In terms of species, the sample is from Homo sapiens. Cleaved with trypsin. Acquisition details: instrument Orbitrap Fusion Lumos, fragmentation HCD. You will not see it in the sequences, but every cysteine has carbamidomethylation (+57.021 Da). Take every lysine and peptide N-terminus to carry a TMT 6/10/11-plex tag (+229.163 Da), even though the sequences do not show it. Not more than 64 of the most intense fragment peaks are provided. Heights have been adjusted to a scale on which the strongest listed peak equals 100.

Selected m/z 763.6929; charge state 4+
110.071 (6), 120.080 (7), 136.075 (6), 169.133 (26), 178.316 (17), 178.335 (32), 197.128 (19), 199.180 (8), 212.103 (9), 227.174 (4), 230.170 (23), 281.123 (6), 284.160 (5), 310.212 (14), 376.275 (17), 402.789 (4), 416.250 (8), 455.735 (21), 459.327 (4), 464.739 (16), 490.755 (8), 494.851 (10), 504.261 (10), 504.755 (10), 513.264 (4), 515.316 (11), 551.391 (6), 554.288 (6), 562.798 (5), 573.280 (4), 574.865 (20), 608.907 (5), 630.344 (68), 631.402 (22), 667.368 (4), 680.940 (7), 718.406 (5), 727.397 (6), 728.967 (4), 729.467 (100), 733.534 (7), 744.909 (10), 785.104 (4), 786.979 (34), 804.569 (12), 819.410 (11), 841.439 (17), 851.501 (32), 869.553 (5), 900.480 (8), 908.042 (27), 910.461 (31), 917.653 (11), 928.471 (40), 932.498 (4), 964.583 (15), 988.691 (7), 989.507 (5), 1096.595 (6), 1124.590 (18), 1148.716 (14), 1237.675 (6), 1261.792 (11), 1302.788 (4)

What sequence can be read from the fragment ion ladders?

The neutral mass is 3050.742 Da for the 4+ precursor at m/z 763.6929.

y series | from C-terminus | start H2O + H+ (19.018):
y1 376.275: +357.257 = K(+229.16)
y2 733.534: +357.259 = K(+229.16)
y3 804.569: +71.035 = A
y4 917.653: +113.084 = L/I
y5 988.691: +71.038 = A
y6 1148.716: +160.025 = C(+57.02)
The gap from the last y ion to the whole peptide (MH+) is 1903.03, which corresponds to an unread stretch

b ions read from the N-terminal end; the starting point is a proton (1.007):
b1 416.250: +415.243 = W with the terminal +229.16
b2 515.316: +99.066 = V
b3 630.344: +115.028 = D
b4 727.397: +97.053 = P
b5 841.439: +114.042 = N
b6 928.471: +87.032 = S
b8 1124.590: +196.119 = possibly P + V
b9 1237.675: +113.085 = L/I

The complement of y 1148.716 lies 666.37 from b 1237.675: an unread stretch

The steps fix WVDPNS{196.119}L{666.37}CALAKK, where a mass stands for residues that they leave open. I and L are not distinguished.

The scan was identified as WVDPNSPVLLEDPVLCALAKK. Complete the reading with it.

196.119 Da is PV, whose residues add up to 196.121.
666.37 Da is LEDPVL, whose residues add up to 666.359.
Total: 3050.745 Da calculated, 3050.742 Da from the precursor.

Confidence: 0.99
What each peak is:
376.275  y1
733.534  y2
804.569  y3
402.789  y3++
917.653  y4
459.327  y4++
988.691  y5
494.851  y5++
1148.716  y6
574.865  y6++
631.402  y7++
680.940  y8++
729.467  y9++
786.979  y10++
851.501  y11++
908.042  y12++
964.583  y13++
416.250  b1
515.316  b2
630.344  b3
727.397  b4
841.439  b5
928.471  b6
1124.590  b8
1237.675  b9
910.461  b6-H2O
900.480  a6
1096.595  a8
169.133  int(PV-CO)
197.128  int(PV)
199.180  int(LL-CO)
212.103  int(PN)
227.174  int(LL)
284.160  int(SPV)
310.212  int(PVL)
667.368  int(PVLLED)
230.170  cleaved tag